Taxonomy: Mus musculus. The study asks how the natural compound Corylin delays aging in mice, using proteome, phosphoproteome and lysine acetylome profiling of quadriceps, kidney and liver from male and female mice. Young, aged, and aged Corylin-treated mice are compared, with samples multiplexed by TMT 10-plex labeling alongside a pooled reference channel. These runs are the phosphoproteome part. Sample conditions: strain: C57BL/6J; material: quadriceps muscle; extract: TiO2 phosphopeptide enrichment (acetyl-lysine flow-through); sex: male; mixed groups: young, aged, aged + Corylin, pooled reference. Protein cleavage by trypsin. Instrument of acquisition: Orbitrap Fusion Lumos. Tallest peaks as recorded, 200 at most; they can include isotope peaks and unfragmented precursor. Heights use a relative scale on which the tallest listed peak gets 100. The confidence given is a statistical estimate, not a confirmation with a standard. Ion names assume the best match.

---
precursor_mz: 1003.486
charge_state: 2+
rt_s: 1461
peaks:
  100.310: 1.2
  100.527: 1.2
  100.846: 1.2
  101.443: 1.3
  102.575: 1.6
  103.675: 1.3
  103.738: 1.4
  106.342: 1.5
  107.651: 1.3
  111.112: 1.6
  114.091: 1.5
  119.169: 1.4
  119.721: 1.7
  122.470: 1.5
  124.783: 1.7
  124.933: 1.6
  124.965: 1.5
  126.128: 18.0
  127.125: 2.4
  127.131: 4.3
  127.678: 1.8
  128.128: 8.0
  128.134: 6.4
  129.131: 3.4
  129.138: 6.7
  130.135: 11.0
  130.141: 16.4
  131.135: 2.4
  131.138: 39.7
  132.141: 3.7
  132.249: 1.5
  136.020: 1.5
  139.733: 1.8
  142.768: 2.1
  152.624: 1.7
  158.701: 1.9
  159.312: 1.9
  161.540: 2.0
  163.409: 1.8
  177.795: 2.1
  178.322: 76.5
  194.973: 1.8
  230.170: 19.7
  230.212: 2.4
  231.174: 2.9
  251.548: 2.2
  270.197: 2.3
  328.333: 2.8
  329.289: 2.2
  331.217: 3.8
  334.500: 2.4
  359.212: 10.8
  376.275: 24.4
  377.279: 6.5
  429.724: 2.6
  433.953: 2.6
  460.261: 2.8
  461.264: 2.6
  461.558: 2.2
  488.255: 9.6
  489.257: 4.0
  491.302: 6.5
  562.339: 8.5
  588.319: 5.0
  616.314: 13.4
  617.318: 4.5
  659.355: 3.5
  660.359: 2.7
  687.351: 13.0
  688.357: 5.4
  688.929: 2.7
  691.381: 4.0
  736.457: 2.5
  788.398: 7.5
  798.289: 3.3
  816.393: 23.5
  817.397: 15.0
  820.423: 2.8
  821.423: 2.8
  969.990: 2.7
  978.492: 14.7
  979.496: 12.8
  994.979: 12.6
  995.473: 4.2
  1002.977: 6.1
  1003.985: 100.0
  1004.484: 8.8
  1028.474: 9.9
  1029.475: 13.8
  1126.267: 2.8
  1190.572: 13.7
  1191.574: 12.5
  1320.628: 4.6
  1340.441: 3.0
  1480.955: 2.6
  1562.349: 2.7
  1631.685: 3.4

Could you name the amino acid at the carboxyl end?
Residue: lysine (K).

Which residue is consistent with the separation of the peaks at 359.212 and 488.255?
Difference 129.043, in line with glutamate (E) (residue mass 129.043).

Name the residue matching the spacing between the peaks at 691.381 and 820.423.
The spacing comes out at 129.042. That corresponds to glutamate (E), residue mass 129.043.

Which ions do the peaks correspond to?
reporter (126.128), reporter (127.125), reporter (127.131), reporter (128.128), reporter (128.134), reporter (129.131), reporter (129.138), reporter (130.135), reporter (130.141), reporter (131.135), reporter (131.138), reporter iso1 (132.141), tag ion (230.170), tag ion iso1 (231.174), a1 (331.217), b1 (359.212), y1 (376.275), y1 iso1 (377.279), a2 (460.261), b2 (488.255), b2 iso1 (489.257), y2 (491.302), y3 (562.339), a3 (588.319), b3 (616.314), b3 iso1 (617.318), a4 (659.355), a4 iso1 (660.359), b4 (687.351), b4 iso1 (688.357), y4 (691.381), a5 (788.398), b5 (816.393), b5 iso1 (817.397), y5 (820.423), y5 iso1 (821.423), y7 (978.492), y7 iso1 (979.496), p-17^2 (994.979), p-17^2 iso1 (995.473), b7 (1028.474), y9 (1190.572), y9 iso1 (1191.574)

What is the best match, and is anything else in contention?
  (+229.16)-EEQAEPDGTEEADK(+229.16): secure, 99%

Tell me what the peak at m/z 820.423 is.
The identity of the m/z 820.423 peak is y5: the last 5 residues (EEADK), charge 1+.

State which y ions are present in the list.
y1, y2, y3, y4, y5, y7 and y9.

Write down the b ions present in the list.
b1, b2, b3, b4, b5 and b7.

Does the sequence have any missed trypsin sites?
There are none.